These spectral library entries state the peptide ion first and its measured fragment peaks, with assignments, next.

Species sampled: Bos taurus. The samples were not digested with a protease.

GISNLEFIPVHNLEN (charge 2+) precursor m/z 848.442
133.061	2	y1
143.118	8	a2
171.113	6	b2
202.082	6	internal-SN
228.134	4	internal-NL
244.092	4	y2-H2O
245.112	3	?
258.144	2	b3
262.103	2	y2
315.165	4	internal-ISN
334.186	3	internal-PVH
354.176	5	b4-H2O
355.159	4	b4-NH3
357.176	2	y3-H2O
372.187	7	b4
440.249	5	?
444.207	4	internal-SNLE
448.229	4	internal-PVHN
457.276	6	a5
468.243	8	?
484.199	2	?
485.270	10	b5
561.313	11	internal-PVHNL
569.292	3	?
579.276	2	?
586.316	2	a6
591.278	4	?
597.287	6	b6-NH3
614.312	5	b6
626.288	16	y5
687.332	2	?
690.355	18	internal-PVHNLE
704.356	3	?
716.357	2	?
726.349	3	?
733.385	2	a7
743.372	3	b7-H2O
744.357	9	b7-NH3
761.381	11	b7
803.438	2	?
804.399	2	y7-H2O
805.383	13	y7-NH3
822.408	100	y7
829.443	2	?
839.430	2	prec-H2O^2
846.473	2	a8
857.443	7	b8-NH3
874.465	8	b8
918.467	3	y8-NH3
935.491	24	y8
950.507	7	?
1065.541	5	y9-NH3
1079.547	6	?
1082.559	35	y9
1193.586	6	y10-H2O
1195.582	4	?
1211.601	40	y10
1267.744	3	?
1324.681	12	y11
1434.765	5	b13
1439.743	3	?
1508.735	2	y13-NH3
1525.761	6	y13
1678.846	3	?
Reliability: 0.99

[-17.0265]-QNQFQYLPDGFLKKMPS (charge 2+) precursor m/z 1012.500
110.071	7	?
120.080	5	Imm-F
129.102	6	?
136.075	3	Imm-Y
140.118	4	?
203.102	14	y2
223.155	3	?
226.081	2	b2
231.096	12	?
251.149	4	?
334.142	2	y3
354.139	34	b3
417.175	2	internal-PDGF
456.187	3	?
462.237	3	y4
473.212	8	a4
501.208	18	b4
518.235	6	internal-NQFQ
590.335	4	y5
606.300	4	?
612.239	4	b5-NH3
629.265	24	b5
658.354	5	internal-PDGFLK
679.338	2	?
719.385	3	?
786.448	11	?
792.328	37	b6
833.436	2	?
899.473	3	?
903.449	4	?
907.511	3	y8
917.488	10	?
918.492	22	?
1004.498	4	?
1010.495	2	?
1020.377	2	?
1020.544	3	?
1020.686	3	?
1030.564	5	?
1061.517	3	?
1063.601	3	?
1080.557	4	?
1102.573	2	?
1117.525	3	?
1119.581	30	y10
1194.641	4	?
1195.617	3	?
1232.660	5	y11
1233.673	11	?
1281.257	3	?
1300.952	3	?
1356.666	7	?
1396.724	11	?
1414.697	3	?
1418.664	3	?
1452.022	2	?
1461.745	3	?
1507.765	3	?
1552.782	29	?
1691.860	9	?
1746.892	9	?
1794.915	28	?
1822.887	34	?
2024.990	100	?
Reliability: 0.99

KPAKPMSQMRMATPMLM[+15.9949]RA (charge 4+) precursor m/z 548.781
106.050	2	?
120.080	3	?
129.102	36	?
136.075	3	?
141.102	3	internal-PA-CO
169.097	4	internal-PA
200.139	5	internal-AK
201.105	2	?
297.191	7	b3
329.193	2	y3-CH4SO
393.190	6	y3
425.285	3	b4
442.276	11	y4-CH4SO
480.911	2	?
506.274	24	y4
522.306	3	?
573.316	7	y5-CH4SO
637.314	15	y5
667.338	12	?
670.369	17	y6-CH4SO
720.865	11	b13-H2O^2
734.367	45	y6
835.410	2	y7
1006.461	2	?
1034.455	5	?
1096.549	4	prec^2
1229.580	5	?
1312.639	4	?
1324.638	6	y11
1330.638	15	?
1340.662	3	b12-NH3
1357.684	19	b12
1395.466	3	?
1414.711	21	?
1423.700	9	?
1441.717	47	b13-NH3
1458.734	89	b13
1460.736	3	?
1475.719	7	y13-CH4SO
1539.721	17	y13
1606.766	3	y14-CH4SO
1659.792	5	?
1670.773	8	y14
1686.825	15	b15
1703.817	59	y15-CH4SO
1723.778	4	?
1750.789	5	y15-NH3
1767.814	100	y15
1769.813	9	?
1831.909	4	y16-CH4SO
1895.910	25	y16
1902.944	3	y17-CH4SO
1966.952	9	y17
2001.001	23	?
2063.999	99	y18
2065.999	11	?
2093.692	9	?
2111.067	13	?
2128.085	11	?
2149.063	5	?
2158.065	5	?
2175.071	25	?
2177.082	4	?
2192.090	28	prec
Reliability: 0.99